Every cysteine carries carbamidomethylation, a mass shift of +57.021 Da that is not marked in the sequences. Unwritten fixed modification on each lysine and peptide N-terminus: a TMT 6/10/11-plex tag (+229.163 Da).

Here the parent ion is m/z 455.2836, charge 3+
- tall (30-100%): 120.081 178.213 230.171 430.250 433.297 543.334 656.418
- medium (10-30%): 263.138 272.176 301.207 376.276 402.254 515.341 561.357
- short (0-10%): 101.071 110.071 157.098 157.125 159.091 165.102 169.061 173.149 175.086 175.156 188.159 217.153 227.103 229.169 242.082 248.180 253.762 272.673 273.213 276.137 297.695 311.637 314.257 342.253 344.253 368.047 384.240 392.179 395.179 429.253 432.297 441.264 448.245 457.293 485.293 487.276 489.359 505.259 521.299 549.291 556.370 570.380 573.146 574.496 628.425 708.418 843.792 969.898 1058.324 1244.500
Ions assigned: 376.276 -> y(1); 433.297 -> y(2); 217.153 -> y(2)^2; 561.357 -> y(3); 708.418 -> y(4); 301.207 -> b(1); 430.250 -> b(2); 543.334 -> b(3); 656.418 -> b(4); 273.213 -> a(1); 402.254 -> a(2); 515.341 -> a(3); 628.425 -> a(4); 101.071 -> imm(Q); 120.081 -> imm(F); 230.171 -> whole tag
Matches:
1) AELLFQGK, 99%
Formula: C58[13C]8H108N12[15N]2O16
Monoisotopic mass: 1362.8277 Da
Precursor mass error: +0.9 ppm
Intensity explained: 72%
Bonds covered: 7 of 7
Source protein: Hexokinase-2 (Hk2, O08528)
Protein's organism: Mus musculus
Observed mass: 1362.829 Da

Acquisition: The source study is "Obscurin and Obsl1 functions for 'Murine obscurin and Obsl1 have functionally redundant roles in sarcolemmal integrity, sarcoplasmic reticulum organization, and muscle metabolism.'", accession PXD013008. Sample organism: Mus musculus. Protease used: trypsin. The fragmentation method was HCD, and the measurements were made on LTQ Orbitrap Elite.